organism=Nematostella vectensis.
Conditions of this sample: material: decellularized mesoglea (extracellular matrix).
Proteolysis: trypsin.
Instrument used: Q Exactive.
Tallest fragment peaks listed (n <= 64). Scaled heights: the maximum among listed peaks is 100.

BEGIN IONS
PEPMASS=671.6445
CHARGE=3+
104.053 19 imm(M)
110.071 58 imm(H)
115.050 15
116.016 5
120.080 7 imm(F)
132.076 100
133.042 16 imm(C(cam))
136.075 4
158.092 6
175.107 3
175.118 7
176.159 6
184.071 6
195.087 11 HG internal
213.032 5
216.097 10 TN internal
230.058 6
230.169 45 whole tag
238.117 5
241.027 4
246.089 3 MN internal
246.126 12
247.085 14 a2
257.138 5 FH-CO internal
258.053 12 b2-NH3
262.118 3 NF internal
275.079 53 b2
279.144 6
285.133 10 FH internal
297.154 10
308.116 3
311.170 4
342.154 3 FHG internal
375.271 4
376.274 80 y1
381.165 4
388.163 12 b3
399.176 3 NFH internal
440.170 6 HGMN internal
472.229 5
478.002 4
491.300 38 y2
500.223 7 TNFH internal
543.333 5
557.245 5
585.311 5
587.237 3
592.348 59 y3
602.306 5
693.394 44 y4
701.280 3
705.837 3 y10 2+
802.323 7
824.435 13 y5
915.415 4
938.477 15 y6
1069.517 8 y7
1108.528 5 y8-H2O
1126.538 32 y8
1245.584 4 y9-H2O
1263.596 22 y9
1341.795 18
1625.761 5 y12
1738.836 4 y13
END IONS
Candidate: NC(+57.02)LTNFHGMNMTTDK(+229.16) (confidence 99%)
Modifications: carbamidomethylation on C2 and a TMT 6/10/11-plex tag on K15
Monoisotopic mass: 2011.9117 Da
Precursor error: -0.0 ppm
Explained intensity: 69%
Cleavages seen: 12 of 14
Source protein: Small ribosomal subunit protein eS1 (v1g242621, A7S3J7)
Protein positions: 94-108
Protein's organism: Nematostella vectensis
Precursor neutral mass: 2011.912 Da
Residues the ladder does not order: N1-C2, T4-N5